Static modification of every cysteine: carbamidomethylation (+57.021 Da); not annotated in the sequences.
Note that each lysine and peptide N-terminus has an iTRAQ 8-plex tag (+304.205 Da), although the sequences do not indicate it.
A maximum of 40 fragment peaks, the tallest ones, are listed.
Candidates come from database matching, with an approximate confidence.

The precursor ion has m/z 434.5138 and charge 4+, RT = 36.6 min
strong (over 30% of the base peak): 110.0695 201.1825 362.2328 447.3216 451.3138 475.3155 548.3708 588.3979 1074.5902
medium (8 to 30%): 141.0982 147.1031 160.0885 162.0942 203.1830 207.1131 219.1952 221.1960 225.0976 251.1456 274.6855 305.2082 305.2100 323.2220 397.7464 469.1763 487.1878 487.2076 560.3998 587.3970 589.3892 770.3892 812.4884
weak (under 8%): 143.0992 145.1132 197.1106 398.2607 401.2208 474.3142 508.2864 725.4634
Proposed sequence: GLLHSFDLPK
Conf.: secure, 99%
Next best: none in contention
Mods: only the fixed ones; Precursor error: -1.7 ppm; Cleavages seen: 8 of 9; Protein's organism: Mus musculus
Matched peaks:
b3+	588.3979
b2+	475.3155
immonium H	110.0695
y1+	451.3138
b1+	362.2328
b7+	1074.5902
a2+	447.3216
y2+	548.3708
y2++	274.6855
b5+	812.4884
internal-HSFD	487.1878
a3+	560.3998
intact tag	305.2100
b5-H2O++	397.7464
internal-HS	225.0976
b4+	725.4634

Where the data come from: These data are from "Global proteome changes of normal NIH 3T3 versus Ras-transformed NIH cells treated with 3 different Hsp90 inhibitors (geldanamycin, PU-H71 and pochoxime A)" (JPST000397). Taxonomy: Mus musculus. The sample: material: cultured fibroblast cells; time: 24 h treatment; medium: DMEM with 10% fetal bovine serum; mixed in run: normal NIH-3T3 and Ras-transformed NIH-3T3 cells treated with vehicle (DMSO), geldanamycin, PU-H71 or pochoxime A. Proteolysis was carried out with trypsin. What were the spectra measured on? TripleTOF 5600.